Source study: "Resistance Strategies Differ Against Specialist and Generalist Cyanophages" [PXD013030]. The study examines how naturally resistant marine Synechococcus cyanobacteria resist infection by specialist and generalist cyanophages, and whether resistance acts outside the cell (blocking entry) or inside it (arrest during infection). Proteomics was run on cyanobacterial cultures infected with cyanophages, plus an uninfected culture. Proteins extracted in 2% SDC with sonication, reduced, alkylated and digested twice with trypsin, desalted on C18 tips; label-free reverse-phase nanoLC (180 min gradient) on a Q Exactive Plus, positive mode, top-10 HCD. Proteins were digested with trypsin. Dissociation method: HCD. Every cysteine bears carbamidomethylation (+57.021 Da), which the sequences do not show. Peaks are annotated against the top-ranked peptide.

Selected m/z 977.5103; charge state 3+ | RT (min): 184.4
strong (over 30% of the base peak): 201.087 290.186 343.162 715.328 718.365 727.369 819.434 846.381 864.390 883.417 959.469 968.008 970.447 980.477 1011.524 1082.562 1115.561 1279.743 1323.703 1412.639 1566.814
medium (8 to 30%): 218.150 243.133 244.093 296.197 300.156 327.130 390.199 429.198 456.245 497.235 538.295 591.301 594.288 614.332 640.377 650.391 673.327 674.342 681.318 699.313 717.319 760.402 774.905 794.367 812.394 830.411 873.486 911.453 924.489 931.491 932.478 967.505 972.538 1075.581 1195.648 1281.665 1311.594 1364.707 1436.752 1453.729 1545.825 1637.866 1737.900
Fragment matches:
* 715.328 = y(7)
* 883.417 = y(9) +PA
* 970.447 = y(10) +S
* 1364.707 = y(14)
* 244.093 = b(2) +EN
* 343.162 = b(3) +V
* 456.245 = b(4) +I
* 1453.729 = b(14)
* 727.369 = b(14) 2+
* 1566.814 = b(15) +L
* 201.087 = y(2)-H2O
* 718.365 = b(14)-H2O 2+
* 774.905 = b(15)-H2O 2+
* 296.197 = internal PVV
* 300.156 = internal VAE
* 327.130 = internal PDN
* 497.235 = internal PDNVA
* 594.288 = internal PAPDNV
Peptide call: ENVIPLRSEAAADSLPVVVSPAPDNVAEA [0.90]
Mods: none
Formula: C127H208N34O45
Bonds covered: 8 of 28
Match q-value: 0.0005
Neutral mass: 2929.509 Da
Stretches of unproven order: E1-N2, P5-S14, P16-V19, P21-A22, P23-A29